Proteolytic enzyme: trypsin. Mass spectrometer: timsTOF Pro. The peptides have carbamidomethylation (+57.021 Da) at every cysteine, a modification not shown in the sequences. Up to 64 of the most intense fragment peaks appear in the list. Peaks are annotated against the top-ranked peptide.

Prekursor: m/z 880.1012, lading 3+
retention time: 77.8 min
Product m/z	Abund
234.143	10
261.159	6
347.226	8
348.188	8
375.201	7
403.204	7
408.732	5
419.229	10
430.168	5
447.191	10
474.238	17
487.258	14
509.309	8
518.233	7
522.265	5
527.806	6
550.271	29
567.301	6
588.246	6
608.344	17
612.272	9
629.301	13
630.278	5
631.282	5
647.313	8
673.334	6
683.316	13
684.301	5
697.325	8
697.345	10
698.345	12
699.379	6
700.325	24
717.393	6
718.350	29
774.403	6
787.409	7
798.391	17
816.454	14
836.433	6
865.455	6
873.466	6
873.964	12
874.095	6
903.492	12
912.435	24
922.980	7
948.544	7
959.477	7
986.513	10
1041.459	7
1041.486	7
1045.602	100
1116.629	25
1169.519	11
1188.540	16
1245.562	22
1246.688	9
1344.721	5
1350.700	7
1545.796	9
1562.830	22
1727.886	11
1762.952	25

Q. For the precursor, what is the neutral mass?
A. With 1.00728 as the proton mass, (m/z − 1.00728) × 3 = 2637.282 Da.

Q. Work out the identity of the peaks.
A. 403.204 (y3) | 408.732 (b7^2) | 550.271 (y4) | 697.345 (y5) | 699.379 (b6-H2O) | 717.393 (b6) | 798.391 (y6) | 816.454 (b7) | 874.095 (precursor-H2O^3) | 903.492 (b8) | 912.435 (y7) | 986.513 (b9-H2O) | 1041.486 (y8) | 1188.540 (y9) | 1245.562 (y10) | 1246.688 (b11)

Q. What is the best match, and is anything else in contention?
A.
1. TLKPYNVSTIEFGFENTFFNNR (prob. 0.99)

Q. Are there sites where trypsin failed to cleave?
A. None were missed.